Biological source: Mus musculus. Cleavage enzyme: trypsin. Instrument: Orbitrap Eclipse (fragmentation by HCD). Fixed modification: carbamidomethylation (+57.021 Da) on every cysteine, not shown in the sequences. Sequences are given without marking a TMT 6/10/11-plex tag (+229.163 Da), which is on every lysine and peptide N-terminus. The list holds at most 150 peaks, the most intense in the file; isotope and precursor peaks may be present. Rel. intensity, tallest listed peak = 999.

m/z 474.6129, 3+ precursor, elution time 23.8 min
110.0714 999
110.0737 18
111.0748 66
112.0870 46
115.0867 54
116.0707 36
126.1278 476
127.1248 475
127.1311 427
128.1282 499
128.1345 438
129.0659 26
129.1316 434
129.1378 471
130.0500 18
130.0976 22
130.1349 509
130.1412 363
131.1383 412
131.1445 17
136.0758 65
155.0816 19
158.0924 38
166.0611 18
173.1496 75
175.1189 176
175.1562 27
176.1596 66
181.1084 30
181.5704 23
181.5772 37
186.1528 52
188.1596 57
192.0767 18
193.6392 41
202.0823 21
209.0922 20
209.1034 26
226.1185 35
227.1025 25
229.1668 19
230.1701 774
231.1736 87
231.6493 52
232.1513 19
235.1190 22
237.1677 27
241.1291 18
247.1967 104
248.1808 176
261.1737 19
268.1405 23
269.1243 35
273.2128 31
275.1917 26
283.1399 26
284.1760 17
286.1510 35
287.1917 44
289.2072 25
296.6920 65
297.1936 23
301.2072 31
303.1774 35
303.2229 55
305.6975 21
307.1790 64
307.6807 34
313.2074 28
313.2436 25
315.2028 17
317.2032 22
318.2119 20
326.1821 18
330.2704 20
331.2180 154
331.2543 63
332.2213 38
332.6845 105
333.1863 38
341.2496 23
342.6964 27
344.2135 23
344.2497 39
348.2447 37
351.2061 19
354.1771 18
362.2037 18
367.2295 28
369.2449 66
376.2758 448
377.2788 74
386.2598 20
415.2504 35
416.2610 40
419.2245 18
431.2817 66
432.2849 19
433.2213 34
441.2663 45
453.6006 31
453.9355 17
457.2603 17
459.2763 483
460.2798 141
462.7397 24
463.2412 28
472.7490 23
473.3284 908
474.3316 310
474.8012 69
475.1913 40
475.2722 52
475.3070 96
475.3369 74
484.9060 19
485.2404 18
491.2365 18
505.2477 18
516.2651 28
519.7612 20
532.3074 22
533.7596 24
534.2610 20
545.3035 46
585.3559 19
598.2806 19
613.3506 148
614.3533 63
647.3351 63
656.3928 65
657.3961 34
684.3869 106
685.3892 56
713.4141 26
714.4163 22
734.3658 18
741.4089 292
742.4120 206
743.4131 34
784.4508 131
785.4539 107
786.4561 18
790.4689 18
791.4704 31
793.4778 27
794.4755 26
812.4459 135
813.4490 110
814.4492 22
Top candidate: TQPGAGAHPK (0.99)
Modified residues: only the fixed ones; Monoisotopic mass: 1420.8192 Da; Error: -1.7 ppm; Explained intensity: 68%; Protein: Protein sprouty homolog 3 (Spry3, Q3UUD2); Organism: Mus musculus; Measured neutral mass: 1420.817 Da
Peak assignments:
m/z 110.0714: imm(H)
m/z 111.0748: imm(H) iso1
m/z 126.1278: tag reporter
m/z 127.1248: tag reporter
m/z 127.1311: tag reporter
m/z 128.1282: tag reporter
m/z 128.1345: tag reporter
m/z 129.0659: GA internal
m/z 129.1316: tag reporter
m/z 129.1378: tag reporter
m/z 130.1349: tag reporter
m/z 130.1412: tag reporter
m/z 131.1383: tag reporter
m/z 131.1445: tag reporter
m/z 155.0816: PG internal
m/z 181.1084: AH-28 internal
m/z 209.1034: AH internal
m/z 226.1185: QP internal
m/z 230.1701: cleaved tag
m/z 231.1736: cleaved tag iso1
m/z 235.1190: HP internal
m/z 237.1677: y2(2+)
m/z 283.1399: QPG internal
m/z 303.2229: a1
m/z 305.6975: y3(2+)
m/z 331.2180: b1
m/z 332.2213: b1 iso1
m/z 354.1771: QPGA internal
m/z 376.2758: y1
m/z 377.2788: y1 iso1
m/z 431.2817: a2
m/z 432.2849: a2 iso1
m/z 441.2663: b2-18
m/z 459.2763: b2
m/z 460.2798: b2 iso1
m/z 491.2365: PGAGAH internal
m/z 585.3559: a4
m/z 613.3506: b4
m/z 614.3533: b4 iso1
m/z 656.3928: a5
m/z 657.3961: a5 iso1
m/z 684.3869: b5
m/z 685.3892: b5 iso1
m/z 713.4141: a6
m/z 714.4163: a6 iso1
m/z 741.4089: b6
m/z 742.4120: b6 iso1
m/z 743.4131: b6 iso2
m/z 784.4508: a7
m/z 785.4539: a7 iso1
m/z 786.4561: a7 iso2
m/z 812.4459: b7
m/z 813.4490: b7 iso1
m/z 814.4492: b7 iso2